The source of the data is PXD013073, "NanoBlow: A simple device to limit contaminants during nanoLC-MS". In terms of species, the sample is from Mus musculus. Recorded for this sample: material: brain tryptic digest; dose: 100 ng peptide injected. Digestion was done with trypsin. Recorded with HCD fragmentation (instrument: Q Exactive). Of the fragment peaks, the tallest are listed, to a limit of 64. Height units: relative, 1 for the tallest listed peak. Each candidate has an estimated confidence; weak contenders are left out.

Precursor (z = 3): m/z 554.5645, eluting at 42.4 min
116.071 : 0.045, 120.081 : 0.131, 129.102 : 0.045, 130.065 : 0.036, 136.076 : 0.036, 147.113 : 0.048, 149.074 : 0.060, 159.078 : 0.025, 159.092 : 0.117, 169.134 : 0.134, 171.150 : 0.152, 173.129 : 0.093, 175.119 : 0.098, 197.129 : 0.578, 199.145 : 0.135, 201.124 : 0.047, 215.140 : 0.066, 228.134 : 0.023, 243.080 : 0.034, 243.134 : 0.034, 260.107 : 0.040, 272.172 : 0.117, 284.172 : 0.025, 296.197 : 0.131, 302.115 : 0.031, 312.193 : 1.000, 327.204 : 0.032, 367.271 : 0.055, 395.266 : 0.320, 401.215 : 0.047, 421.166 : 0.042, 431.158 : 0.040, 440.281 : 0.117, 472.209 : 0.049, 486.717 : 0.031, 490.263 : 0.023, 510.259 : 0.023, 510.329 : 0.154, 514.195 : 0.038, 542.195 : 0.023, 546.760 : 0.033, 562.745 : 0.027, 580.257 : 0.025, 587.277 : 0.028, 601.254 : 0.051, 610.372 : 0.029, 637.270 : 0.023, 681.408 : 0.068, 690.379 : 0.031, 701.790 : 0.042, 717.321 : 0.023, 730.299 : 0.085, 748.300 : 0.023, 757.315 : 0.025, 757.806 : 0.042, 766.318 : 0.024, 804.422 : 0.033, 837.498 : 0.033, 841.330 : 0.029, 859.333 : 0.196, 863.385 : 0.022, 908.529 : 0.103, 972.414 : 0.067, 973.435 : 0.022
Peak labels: 159.09 = immonium W | 175.12 = y1+ | 243.08 = b2-NH3+ | 260.11 = b2+ | 421.17 = y6-H2O++ | 472.21 = y3+ | 486.72 = y7++ | 601.25 = y4+ | 637.27 = y9++ | 701.79 = y10++ | 730.30 = y5+ | 757.32 = y11-NH3++ | 841.33 = y6-H2O+ | 859.33 = y6+ | 972.41 = y7+
Suggested sequence: MQEDWIEEEC[Carbamidomethyl]HR (high, 99%)
Modifications: carbamidomethylation on C10; Molecular formula: C68H100N20O25S2; Theoretical neutral mass: 1660.6610 Da; Precursor error: +6.4 ppm; Explained intensity: 17%; Cleavages seen: 8 of 11; Protein: Syntaphilin (Snph, Q80U23); Protein positions: 117-128; Protein's organism: Mus musculus; Measured neutral mass: 1660.672 Da